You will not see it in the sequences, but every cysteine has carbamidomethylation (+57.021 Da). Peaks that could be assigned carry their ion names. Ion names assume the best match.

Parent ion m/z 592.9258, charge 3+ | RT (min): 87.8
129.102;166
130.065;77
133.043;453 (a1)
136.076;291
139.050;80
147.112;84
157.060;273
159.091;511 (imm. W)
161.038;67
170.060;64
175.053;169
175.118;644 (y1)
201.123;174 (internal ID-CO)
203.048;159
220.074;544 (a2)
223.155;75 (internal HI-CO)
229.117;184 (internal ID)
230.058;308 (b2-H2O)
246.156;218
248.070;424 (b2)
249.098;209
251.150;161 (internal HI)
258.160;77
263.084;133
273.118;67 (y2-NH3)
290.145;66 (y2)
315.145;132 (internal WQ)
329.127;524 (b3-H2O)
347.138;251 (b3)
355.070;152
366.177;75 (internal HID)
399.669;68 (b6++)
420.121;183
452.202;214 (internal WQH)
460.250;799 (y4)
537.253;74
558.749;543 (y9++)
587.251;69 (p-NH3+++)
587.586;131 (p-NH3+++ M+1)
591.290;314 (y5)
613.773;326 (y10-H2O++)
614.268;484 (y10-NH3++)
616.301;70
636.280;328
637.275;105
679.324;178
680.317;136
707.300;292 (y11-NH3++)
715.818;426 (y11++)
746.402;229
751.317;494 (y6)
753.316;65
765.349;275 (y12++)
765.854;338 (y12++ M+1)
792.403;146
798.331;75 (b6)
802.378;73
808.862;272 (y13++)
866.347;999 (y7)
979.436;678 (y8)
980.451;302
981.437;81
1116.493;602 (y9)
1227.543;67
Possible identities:
* CSVWQHIDCMGIDR - firm
Modified residues: only the fixed ones
Calculated monoisotopic mass: 1775.7542 Da
Precursor mass error: +0.8 ppm
Bonds covered: 11 of 13
Source protein: Inactive histone-lysine N-methyltransferase 2E (KMT2E, Q8IZD2)
Position in protein: 138-151
Order taken from the database: W4-Q5, G11-I12

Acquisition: The sample is from Homo sapiens. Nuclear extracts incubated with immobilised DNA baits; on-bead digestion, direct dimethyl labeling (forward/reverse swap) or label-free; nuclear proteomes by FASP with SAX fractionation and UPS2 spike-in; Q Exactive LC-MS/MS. Sample conditions: strain: K562; treatment: none (nuclear proteome); extract: nuclear extract, FASP digest; method: label-free, SAX fractionation; fraction: SAX pH 4. Digested with trypsin. The method of fragmentation was HCD.